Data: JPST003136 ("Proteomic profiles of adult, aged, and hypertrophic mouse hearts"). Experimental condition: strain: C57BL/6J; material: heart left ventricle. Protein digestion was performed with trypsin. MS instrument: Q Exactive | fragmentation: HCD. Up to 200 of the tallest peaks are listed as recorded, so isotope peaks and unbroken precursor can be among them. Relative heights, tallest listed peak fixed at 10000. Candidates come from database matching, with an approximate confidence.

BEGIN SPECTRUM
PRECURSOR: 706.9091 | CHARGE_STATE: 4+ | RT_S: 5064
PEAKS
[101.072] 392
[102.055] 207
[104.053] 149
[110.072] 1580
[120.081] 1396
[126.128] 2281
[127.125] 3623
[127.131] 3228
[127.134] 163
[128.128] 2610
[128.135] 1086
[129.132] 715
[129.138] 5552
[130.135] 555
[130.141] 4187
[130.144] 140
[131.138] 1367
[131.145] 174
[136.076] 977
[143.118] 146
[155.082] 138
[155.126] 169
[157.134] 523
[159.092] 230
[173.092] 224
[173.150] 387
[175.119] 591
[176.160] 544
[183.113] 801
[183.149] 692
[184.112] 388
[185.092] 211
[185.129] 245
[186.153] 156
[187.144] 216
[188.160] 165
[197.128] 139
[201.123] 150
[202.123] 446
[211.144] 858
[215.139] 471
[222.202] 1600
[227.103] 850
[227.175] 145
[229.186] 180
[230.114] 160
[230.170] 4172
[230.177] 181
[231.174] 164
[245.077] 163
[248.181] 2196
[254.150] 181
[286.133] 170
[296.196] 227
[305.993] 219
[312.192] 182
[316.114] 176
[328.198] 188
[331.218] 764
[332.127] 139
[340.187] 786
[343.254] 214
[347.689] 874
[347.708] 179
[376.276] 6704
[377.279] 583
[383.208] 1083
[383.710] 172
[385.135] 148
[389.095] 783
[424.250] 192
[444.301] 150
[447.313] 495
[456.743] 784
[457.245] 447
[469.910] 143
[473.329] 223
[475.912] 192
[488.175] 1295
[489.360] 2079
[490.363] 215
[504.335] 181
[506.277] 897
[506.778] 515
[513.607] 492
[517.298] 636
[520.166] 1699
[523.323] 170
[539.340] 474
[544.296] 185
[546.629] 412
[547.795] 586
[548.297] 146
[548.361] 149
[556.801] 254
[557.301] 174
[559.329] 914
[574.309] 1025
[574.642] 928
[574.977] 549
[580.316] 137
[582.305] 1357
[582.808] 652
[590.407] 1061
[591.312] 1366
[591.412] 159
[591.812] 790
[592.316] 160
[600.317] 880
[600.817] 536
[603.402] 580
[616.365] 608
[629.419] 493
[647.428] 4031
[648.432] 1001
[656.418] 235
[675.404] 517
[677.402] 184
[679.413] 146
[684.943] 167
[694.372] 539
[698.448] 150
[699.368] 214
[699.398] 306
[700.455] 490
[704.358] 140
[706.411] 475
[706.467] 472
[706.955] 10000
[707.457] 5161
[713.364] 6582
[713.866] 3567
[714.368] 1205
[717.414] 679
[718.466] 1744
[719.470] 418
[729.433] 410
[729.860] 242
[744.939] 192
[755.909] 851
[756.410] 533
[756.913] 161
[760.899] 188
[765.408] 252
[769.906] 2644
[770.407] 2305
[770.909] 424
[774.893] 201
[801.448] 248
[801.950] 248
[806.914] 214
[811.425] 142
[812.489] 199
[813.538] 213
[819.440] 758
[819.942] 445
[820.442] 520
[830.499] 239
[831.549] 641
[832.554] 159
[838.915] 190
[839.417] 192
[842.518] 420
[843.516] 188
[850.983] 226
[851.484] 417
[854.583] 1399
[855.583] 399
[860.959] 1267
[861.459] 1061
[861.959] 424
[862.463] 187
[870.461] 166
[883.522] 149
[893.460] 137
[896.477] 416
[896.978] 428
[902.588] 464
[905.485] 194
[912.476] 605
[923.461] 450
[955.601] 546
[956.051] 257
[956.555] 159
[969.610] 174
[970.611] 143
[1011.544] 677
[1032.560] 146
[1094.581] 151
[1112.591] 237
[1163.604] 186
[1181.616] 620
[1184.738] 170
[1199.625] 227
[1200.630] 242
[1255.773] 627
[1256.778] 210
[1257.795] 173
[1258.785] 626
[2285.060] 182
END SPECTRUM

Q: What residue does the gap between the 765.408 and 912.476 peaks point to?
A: Gap: 147.068 | Match: phenylalanine (F) | Residue mass: 147.068

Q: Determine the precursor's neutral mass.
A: 2823.607 Da, where the mass equals 4 times (m/z − 1.00728).

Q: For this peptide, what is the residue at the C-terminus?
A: Residue: lysine (K).

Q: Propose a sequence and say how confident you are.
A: [TMT6plex]-PETHAFVTSPEIVTALAIAGTLK[TMT6plex]
Estimated confidence: 0.99

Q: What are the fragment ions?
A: 102.06: imm. E | 110.07: imm. H | 120.08: imm. F | 126.13: tag reporter | 127.13: tag reporter | 127.13: tag reporter | 127.13: tag reporter | 128.13: tag reporter | 128.14: tag reporter | 129.13: tag reporter | 129.14: tag reporter | 130.14: tag reporter | 130.14: tag reporter | 130.14: tag reporter | 131.14: tag reporter | 131.15: tag reporter | 155.08: TA-H2O internal | 157.13: AL-CO internal | 173.09: TA internal | 183.11: VT-H2O internal | 185.09: SP internal | 185.13: AL internal | 187.14: TL-CO internal | 197.13: TL-H2O internal | 201.12: VT internal | 215.14: TL internal | 227.10: PE internal | 230.11: AGT internal | 230.17: intact tag | 231.17: intact tag isotope | 340.19: PEI internal | 347.69: b4(2+) | 376.28: y1 | 377.28: y1 isotope | 383.21: b5(2+) | 383.71: b5(2+) isotope | 456.74: b6(2+) | 457.25: b6(2+) isotope | 489.36: y2 | 490.36: y2 isotope | 506.28: b7(2+) | 506.78: b7(2+) isotope | 547.80: b8-H2O(2+) | 548.30: b8-H2O(2+) isotope | 556.80: b8(2+) | 557.30: b8(2+) isotope | 590.41: y3 | 591.31: b9-H2O(2+) | 591.41: y3 isotope | 591.81: b9-H2O(2+) isotope | 592.32: b9-H2O(2+) 2nd isotope | 600.32: b9(2+) | 600.82: b9(2+) isotope | 629.42: y4-H2O | 647.43: y4 | 648.43: y4 isotope | 694.37: b4 | 700.46: y12(2+) | 704.36: b11-H2O(2+) | 713.36: b11(2+) | 713.87: b11(2+) isotope | 714.37: b11(2+) 2nd isotope | 718.47: y5 | 719.47: y5 isotope | 760.90: b12-H2O(2+) | 765.41: b5 | 769.91: b12(2+) | 770.41: b12(2+) isotope | 770.91: b12(2+) 2nd isotope | 813.54: y6-H2O | 819.44: b13(2+) | 819.94: b13(2+) isotope | 820.44: b13(2+) 2nd isotope | 831.55: y6 | 832.55: y6 isotope | 860.96: b14-H2O(2+) | 861.46: b14-H2O(2+) isotope | 861.96: b14-H2O(2+) 2nd isotope | 862.46: b14-H2O(2+) 3rd isotope | 896.48: b15-H2O(2+) | 896.98: b15-H2O(2+) isotope | 902.59: y7 | 905.49: b15(2+) | 912.48: b6 | 1011.54: b7 | 1094.58: b8-H2O | 1112.59: b8 | 1181.62: b9-H2O | 1199.63: b9 | 1200.63: b9 isotope

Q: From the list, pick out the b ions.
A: b4, b5, b6, b7, b8, b9, b11, b12, b13 and b15.

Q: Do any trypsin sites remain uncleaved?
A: There are none.